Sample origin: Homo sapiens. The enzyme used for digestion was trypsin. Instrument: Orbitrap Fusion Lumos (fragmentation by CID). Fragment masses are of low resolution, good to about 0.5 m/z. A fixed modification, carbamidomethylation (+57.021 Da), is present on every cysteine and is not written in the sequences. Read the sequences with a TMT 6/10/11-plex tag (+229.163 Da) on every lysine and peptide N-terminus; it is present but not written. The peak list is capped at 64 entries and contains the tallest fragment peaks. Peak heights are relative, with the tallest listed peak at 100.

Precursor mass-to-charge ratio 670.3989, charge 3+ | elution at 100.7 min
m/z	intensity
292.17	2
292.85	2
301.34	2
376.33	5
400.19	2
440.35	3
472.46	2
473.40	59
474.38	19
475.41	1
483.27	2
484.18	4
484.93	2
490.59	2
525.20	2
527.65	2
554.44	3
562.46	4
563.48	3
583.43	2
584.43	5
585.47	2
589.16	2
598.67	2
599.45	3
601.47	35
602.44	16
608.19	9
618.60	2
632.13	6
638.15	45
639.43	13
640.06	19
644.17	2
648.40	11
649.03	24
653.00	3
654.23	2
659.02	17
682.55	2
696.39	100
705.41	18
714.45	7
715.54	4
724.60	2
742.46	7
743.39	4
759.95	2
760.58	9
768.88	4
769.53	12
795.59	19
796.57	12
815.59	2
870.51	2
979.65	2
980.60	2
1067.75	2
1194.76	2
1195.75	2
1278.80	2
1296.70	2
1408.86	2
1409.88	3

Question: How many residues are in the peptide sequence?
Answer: A total of 15 residues.

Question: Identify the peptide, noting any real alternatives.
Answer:
- PLGGIQPSSQTIQPK: 99%

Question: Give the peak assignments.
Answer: 376.33 (y1) | 473.40 (y2) | 601.47 (y3) | 714.45 (y4) | 815.59 (y5) | 608.19 (y9^2) | 440.35 (b2) | 554.44 (b4) | 795.59 (b6) | 979.65 (b8) | 1194.76 (b10) | 648.40 (b11^2) | 1408.86 (b12) | 584.43 (y3-NH3) | 1278.80 (b11-NH3) | 759.95 (b13-H2O^2) | 639.43 (b11-H2O^2 or a5) | 696.39 (b12-H2O^2 or y4-H2O) | 474.38 (y2+i) | 585.47 (y3-NH3+i) | 602.44 (y3+i) | 715.54 (y4+i) | 796.57 (b6+i)

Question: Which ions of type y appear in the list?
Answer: y1, y2, y3, y4, y5 and y9.

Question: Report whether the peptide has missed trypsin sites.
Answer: No missed sites.

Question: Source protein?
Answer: Cyclin-dependent kinase 13 (CDK13, Q14004), residues 1155 to 1169.

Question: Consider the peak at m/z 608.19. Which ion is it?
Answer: The signal at m/z 608.19 corresponds to y9^2, namely the last 9 residues (PSSQTIQPK), charge 2+.